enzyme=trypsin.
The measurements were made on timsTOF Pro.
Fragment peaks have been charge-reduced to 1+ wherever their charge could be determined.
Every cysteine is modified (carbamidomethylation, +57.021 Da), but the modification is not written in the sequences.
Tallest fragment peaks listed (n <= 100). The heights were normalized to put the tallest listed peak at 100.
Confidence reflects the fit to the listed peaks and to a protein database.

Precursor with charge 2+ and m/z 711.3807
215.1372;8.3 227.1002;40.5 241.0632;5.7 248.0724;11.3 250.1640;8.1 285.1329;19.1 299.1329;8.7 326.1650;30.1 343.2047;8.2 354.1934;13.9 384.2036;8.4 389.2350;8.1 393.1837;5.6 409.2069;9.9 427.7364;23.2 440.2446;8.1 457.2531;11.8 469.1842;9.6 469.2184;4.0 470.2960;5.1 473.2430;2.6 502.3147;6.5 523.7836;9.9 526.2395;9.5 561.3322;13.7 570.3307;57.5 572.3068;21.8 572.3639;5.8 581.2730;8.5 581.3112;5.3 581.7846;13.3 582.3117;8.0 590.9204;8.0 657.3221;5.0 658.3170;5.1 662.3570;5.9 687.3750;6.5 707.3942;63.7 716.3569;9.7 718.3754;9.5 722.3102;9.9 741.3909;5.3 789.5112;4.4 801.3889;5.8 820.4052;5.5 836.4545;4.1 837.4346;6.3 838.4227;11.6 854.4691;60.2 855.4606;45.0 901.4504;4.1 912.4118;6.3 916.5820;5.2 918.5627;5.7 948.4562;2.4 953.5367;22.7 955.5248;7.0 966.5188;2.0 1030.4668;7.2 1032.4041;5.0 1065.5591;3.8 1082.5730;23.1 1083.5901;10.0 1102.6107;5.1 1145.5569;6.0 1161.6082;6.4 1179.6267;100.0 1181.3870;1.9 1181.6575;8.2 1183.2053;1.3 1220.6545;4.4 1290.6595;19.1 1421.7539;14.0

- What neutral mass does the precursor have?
  1420.747 Da, found by subtracting 1.00728 from the m/z and multiplying the difference by 2.

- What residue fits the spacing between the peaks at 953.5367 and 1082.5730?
  It works out to 129.0363, which fits glutamate (E) (residue mass 129.0426).

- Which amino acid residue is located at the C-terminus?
  R, that is, arginine.

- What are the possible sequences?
  LEPEVFHLNPAR
Estimated probability: 99%
Alternatives: none close

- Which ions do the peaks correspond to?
  1179.6267 (y10), 707.3942 (y6), 854.4691 (y7), 570.3307 (y5), 427.7364 (y7²⁺), 1082.5730 (y9), 953.5367 (y8), 285.1329 (internal FH), 1290.6595 (y11-H2O), 1421.7539 (parent), 457.2531 (y4), 384.2036 (internal VFH), 215.1372 (a2), 343.2047 (y3), 1161.6082 (y10-H2O), 837.4346 (y7-NH3), 581.3112 (y10-H2O²⁺), 1065.5591 (y9-NH3), 473.2430 (internal PEVF)

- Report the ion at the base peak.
  Peak at m/z 1179.6267, assigned y10: the last 10 residues (PEVFHLNPAR), charge 1+.

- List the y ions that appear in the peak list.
  y3, y4, y5, y6, y7, y8, y9 and y10.

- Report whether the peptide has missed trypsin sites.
  The peptide contains none.